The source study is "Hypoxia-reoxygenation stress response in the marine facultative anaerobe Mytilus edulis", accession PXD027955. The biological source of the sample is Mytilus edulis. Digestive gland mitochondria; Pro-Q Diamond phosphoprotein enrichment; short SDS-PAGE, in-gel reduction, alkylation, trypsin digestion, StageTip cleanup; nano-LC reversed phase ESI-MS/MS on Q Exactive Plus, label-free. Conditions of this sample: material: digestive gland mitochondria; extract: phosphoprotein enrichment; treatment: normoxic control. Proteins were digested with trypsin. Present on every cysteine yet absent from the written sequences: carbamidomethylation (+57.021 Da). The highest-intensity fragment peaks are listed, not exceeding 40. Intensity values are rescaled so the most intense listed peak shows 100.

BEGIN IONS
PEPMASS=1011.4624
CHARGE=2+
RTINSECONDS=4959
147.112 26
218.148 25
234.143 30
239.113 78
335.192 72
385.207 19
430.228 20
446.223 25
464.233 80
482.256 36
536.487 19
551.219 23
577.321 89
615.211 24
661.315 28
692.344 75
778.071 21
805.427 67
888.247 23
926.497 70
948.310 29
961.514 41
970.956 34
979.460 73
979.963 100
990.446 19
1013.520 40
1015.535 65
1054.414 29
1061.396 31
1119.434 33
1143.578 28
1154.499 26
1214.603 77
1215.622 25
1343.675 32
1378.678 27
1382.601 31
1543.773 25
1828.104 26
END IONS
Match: HTNM[Oxidation]DAM[Oxidation]DLGVLDIETSK 99%
Molecular formula: C82H136N22O33S2
Calculated mass: 2020.9082 Da
Explained intensity: 54%
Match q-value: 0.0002
Source protein: DUOX (MEDL_49121, A0A8S3TS27)
Residues: 304-321
Taxon: Mytilus edulis
Precursor neutral mass: 2020.910 Da
Order not fixed by the main ion series: H1-T2, N3-D5, A6-D8, G10-V11
Interpreted peaks:
147.112: y1
234.143: y2
239.113: b2
335.192: y3
385.207: DLGV internal
446.223: y4-H2O
464.233: y4
551.219: b5-CH4SO
577.321: y5
615.211: b5
692.344: y6
805.427: y7
948.310: b8
961.514: y9
979.460: prec-CH4SO++
979.963: prec-CH4SO++ isotope
1061.396: b9